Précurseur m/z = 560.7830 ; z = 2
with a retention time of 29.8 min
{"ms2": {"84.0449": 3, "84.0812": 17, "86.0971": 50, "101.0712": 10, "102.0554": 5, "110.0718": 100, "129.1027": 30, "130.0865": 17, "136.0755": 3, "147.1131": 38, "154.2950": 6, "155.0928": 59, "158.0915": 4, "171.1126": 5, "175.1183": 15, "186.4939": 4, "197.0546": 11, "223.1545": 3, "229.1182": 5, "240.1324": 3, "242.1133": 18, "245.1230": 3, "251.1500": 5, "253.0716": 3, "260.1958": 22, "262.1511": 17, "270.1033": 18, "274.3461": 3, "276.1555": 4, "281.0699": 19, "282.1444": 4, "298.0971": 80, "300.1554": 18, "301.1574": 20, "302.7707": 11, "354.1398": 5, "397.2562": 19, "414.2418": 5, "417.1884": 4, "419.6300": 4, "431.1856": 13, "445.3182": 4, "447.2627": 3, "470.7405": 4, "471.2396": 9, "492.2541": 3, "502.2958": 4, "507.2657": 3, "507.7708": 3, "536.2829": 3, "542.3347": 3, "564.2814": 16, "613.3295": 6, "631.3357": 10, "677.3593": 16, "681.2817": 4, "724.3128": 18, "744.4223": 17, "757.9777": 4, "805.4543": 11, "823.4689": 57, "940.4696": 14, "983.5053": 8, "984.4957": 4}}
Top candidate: HC(cam)PITDHLK, high
Modifications: carbamidomethylation on C2
Chemical formula: C48H77N15O14S
Monoisotopic mass: 1119.5495 Da
Precursor mass error: +1.7 ppm
Intensity explained: 61%
Backbone bonds with an ion: 6 of 8
Protein's organism: Drosophila melanogaster
Residues the ladder does not order: P3-I4, T5-D6
Interpreted peaks: 84.0812 = Imm-K-NH3, 86.0971 = Imm-L/I, 110.0718 = Imm-H, 129.1027 = y1-H2O, 130.0865 = y1-NH3, 147.1131 = y1, 223.1545 = internal HL-CO, 251.1500 = internal HL, 260.1958 = y2, 270.1033 = a2, 298.0971 = b2, 354.1398 = internal TDH, 397.2562 = y3, 431.1856 = b7²⁺, 492.2541 = y8²⁺, 564.2814 = internal PITDH, 613.3295 = y5, 677.3593 = internal PITDHL, 724.3128 = b6, 805.4543 = y7-H2O, 823.4689 = y7, 983.5053 = y8

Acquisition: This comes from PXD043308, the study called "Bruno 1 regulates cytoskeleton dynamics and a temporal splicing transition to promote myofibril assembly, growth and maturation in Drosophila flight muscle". The sample analysed here came from Drosophila melanogaster. Digestion: trypsin. Instrument = Q Exactive HF; fragmentation = HCD.